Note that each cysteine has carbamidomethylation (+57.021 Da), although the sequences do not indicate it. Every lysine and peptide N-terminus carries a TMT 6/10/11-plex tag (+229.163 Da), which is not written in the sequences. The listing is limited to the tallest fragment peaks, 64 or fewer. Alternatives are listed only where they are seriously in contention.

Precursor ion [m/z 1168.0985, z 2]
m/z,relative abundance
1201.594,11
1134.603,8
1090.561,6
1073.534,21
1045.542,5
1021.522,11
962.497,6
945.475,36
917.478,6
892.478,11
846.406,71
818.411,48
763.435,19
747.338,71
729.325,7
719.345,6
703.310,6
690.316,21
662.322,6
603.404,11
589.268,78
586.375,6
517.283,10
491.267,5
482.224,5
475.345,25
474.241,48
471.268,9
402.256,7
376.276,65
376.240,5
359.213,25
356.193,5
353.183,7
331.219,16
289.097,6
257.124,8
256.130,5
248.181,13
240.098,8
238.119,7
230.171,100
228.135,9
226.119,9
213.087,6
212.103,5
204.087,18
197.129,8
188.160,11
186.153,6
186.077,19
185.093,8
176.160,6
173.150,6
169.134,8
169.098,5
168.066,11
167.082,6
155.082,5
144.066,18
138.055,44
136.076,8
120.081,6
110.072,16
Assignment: EN[+0.9840]DTGVVQQLEECQVK (prob. 99%)
Modifications: deamidation on N2 | Elemental formula: C92[13C]8H165N23[15N]2O36S | Calculated mass: 2334.1779 Da | Species: Mus musculus | Observed mass: 2334.182 Da | Order taken from the database: none
Fragment ions: {"228.135": "int(VQ)", "230.171": "intact tag", "257.124": "int(QQ)", "289.097": "int(CQ)", "331.219": "a1", "356.193": "int(VQQ)", "359.213": "b1", "376.276": "y1", "474.241": "b2", "475.345": "y2", "586.375": "y3-NH3", "589.268": "b3", "603.404": "y3", "662.322": "a4", "690.316": "b4", "719.345": "a5", "729.325": "b5-H2O", "747.338": "b5", "763.435": "y4", "818.411": "a6", "846.406": "b6", "892.478": "y5", "917.478": "a7", "945.475": "b7", "1021.522": "y6", "1045.542": "a8", "1073.534": "b8", "1134.603": "y7", "1201.594": "b9"}

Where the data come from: The sample analysed here came from Mus musculus. The sample: strain: C57BL/6J; material: pancreatic islets.